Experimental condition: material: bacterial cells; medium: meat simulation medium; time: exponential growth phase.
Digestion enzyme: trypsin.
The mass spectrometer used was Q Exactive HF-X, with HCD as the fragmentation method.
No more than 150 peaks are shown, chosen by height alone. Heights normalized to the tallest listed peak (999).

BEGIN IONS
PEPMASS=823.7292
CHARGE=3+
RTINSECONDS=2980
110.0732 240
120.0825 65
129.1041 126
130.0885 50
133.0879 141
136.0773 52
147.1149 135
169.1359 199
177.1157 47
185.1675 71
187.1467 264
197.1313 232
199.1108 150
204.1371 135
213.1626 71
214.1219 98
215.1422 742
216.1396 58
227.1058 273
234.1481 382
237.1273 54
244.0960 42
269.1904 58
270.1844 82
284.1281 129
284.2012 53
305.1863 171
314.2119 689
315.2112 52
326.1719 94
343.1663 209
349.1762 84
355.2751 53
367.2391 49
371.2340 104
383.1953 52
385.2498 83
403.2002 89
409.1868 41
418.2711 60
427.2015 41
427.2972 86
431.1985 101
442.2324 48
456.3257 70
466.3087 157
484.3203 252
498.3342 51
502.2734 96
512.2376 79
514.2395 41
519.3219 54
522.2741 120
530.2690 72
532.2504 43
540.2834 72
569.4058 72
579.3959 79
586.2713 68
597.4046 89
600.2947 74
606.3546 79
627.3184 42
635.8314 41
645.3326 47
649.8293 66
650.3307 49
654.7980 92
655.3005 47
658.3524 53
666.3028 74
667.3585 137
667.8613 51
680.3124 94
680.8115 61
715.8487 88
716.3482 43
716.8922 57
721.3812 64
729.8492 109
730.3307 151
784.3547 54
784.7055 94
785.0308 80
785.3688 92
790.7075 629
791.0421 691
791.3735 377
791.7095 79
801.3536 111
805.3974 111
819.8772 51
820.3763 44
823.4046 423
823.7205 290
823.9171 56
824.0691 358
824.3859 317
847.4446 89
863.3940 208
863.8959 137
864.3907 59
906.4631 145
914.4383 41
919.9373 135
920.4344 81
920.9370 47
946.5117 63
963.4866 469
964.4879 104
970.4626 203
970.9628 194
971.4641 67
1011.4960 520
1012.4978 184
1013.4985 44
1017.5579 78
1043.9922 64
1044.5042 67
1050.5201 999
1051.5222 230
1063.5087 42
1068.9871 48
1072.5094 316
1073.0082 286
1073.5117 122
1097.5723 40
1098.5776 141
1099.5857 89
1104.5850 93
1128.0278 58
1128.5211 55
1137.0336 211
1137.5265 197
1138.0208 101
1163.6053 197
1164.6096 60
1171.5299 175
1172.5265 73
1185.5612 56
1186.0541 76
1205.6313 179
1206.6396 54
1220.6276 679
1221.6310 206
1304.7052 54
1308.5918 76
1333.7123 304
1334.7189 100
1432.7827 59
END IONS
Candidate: VPEGFTISATSAHC[Carbamidomethyl]PIASMYDSK [0.99]
Modifications: carbamidomethylation on C14; Mass error: +12.4 ppm; Matched intensity: 41%; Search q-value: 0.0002; Species: Carnobacterium divergens; Observed mass: 2468.166 Da; Residues whose order the peaks leave open: T10-A12, A17-M19
Identified fragments:
immonium H 110.0732
immonium F 120.0825
y1-H2O 129.1041
y1-NH3 130.0885
immonium Y 136.0773
y1 147.1149
a2 169.1359
b2 197.1313
y2-H2O 216.1396
y2 234.1481
int(PEG) 284.1281
b3 326.1719
y3 349.1762
b4 383.1953
int(PEGF) 431.1985
a5 502.2734
y4 512.2376
b5 530.2690
int(PEGFT) 532.2504
y10++ 586.2713
int(PEGFTI) 645.3326
b13++ 649.8293
b13++ 13C 650.3307
y11++ 654.7980
y11++ 13C 655.3005
b14++ 729.8492
y14++ 784.3547
y22+++ 790.7075
y22+++ 13C 791.0421
y22+++ 13C2 791.3735
y22+++ 13C3 791.7095
y7 801.3536
y15++ 819.8772
y15++ 13C 820.3763
y16++ 863.3940
y16++ 13C 863.8959
y16++ 13C2 864.3907
y8 914.4383
y17++ 919.9373
y17++ 13C 920.4344
y17++ 13C2 920.9370
y18++ 970.4626
y18++ 13C 970.9628
y18++ 13C2 971.4641
y9 1011.4960
y9 13C 1012.4978
y9 13C2 1013.4985
y19++ 1043.9922
y20-H2O++ 1063.5087
y20++ 1072.5094
y20++ 13C 1073.0082
y20++ 13C2 1073.5117
y21-H2O++ 1128.0278
y21-H2O++ 13C 1128.5211
y21++ 1137.0336
y21++ 13C 1137.5265
y21++ 13C2 1138.0208
y10 1171.5299
y10 13C 1172.5265
y22++ 1185.5612
y22++ 13C 1186.0541
y11 1308.5918
Apparently also in the isolation window: TLVLGISGGQDSTLTGK [z=2] - y2 204.1371, b2 215.1422, y3 305.1863, b3 314.2119, y4 418.2711, b4 427.2972, b5 484.3203, y5 519.3219, b6 597.4046, y6 606.3546, y7 721.3812, y9 906.4631, y10 963.4866, y11 1050.5201, y12 1163.6053, y13 1220.6276, y14 1333.7123, y15 1432.7827